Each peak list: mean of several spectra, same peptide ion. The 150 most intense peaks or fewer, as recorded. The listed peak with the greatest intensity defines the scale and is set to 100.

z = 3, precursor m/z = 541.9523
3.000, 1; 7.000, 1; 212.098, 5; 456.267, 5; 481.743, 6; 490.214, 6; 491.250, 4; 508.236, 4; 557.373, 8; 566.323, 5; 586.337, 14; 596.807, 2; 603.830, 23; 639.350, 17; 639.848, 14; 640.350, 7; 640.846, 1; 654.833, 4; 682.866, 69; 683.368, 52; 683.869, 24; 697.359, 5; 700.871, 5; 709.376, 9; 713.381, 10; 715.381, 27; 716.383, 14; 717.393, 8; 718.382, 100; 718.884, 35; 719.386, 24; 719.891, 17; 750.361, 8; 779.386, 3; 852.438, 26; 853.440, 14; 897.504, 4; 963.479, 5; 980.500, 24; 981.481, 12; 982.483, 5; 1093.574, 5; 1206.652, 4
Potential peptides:
- GMASALIQHEWRPK, probability 99%
Theoretical neutral mass: 1622.8351 Da; Explained intensity: 85%; Bond coverage: 9 of 13; Residues whose order the peaks leave open: G1-M2, W11-K14
Explained peaks: [(586.34, "y4"), (715.38, "y5"), (852.44, "y6"), (980.50, "y7"), (1093.57, "y8"), (1206.65, "y9"), (603.83, "y9++"), (639.35, "y10++"), (682.87, "y11++"), (718.38, "y12++"), (697.36, "y5-H2O"), (481.74, "y7-H2O++"), (709.38, "y12-H2O++"), (639.85, "y10++ isotope"), (640.35, "y10++ 2nd isotope"), (640.85, "y10++ 3rd isotope"), (683.37, "y11++ isotope"), (683.87, "y11++ 2nd isotope"), (716.38, "y5 isotope"), (717.39, "y5 2nd isotope"), (718.88, "y12++ isotope"), (719.39, "y12++ 2nd isotope"), (719.89, "y12++ 3rd isotope"), (853.44, "y6 isotope")]

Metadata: The sample was sourced from Zea mays. The peptide ions were fragmented by CID.